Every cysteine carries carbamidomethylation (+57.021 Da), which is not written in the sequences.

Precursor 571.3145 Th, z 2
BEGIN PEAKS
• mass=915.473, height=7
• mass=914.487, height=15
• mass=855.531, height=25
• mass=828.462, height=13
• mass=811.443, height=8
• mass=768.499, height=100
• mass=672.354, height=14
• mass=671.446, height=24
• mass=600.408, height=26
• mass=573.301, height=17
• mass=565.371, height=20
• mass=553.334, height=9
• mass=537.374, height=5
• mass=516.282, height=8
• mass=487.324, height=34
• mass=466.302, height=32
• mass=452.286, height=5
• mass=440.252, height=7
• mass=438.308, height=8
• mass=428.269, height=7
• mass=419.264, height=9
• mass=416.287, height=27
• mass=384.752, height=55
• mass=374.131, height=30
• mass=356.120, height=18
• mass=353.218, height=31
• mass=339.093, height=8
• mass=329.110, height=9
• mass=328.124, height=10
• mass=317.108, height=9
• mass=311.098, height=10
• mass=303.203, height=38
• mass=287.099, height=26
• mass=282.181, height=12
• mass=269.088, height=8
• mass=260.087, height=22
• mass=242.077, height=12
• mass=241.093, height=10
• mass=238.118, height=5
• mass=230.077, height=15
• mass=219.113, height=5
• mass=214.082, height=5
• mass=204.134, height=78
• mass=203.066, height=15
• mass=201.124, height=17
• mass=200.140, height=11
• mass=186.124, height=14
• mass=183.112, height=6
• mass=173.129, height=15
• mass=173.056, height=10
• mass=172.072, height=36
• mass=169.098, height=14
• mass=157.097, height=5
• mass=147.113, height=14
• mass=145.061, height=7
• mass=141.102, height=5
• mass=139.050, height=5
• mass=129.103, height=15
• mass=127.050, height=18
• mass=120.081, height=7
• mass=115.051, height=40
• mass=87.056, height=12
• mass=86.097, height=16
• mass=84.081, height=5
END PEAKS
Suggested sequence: GGGDSPALALVGK
Reliability: 99%
Modified residues: none
Molecular formula: C49H84N14O17
Mass error: +0.5 ppm
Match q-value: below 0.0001
Order not fixed by the main ion series: none
Fragment assignments:
- K-NH3 immonium, 84.081
- L/I immonium, 86.097
- a2, 87.056
- b2, 115.051
- y1-H2O, 129.103
- PA-CO internal, 141.102
- GD-CO internal, 145.061
- y1, 147.113
- VG internal, 157.097
- PA internal, 169.098
- b3, 172.072
- GD internal, 173.056
- y2-H2O, 186.124
- DS internal, 203.066
- y2, 204.134
- GGD internal, 230.077
- GDS-H2O internal, 242.077
- GDS internal, 260.087
- b4-H2O, 269.088
- PAL internal, 282.181
- b4, 287.099
- y3, 303.203
- GGDS internal, 317.108
- PALA internal, 353.218
- b5-H2O, 356.120
- b5, 374.131
- y8++, 384.752
- y4, 416.287
- y9-H2O++, 419.264
- y9++, 428.269
- PALAL internal, 466.302
- y5, 487.324
- PALALV internal, 565.371
- y6, 600.408
- y7, 671.446
- y8, 768.499
- y9, 855.531

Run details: Taxon: Frankia alni ACN14a. Recorded for this sample: strain: ACN14a. The protein sample was treated with trypsin for digestion. The mass spectrometer used for acquisition was Q Exactive.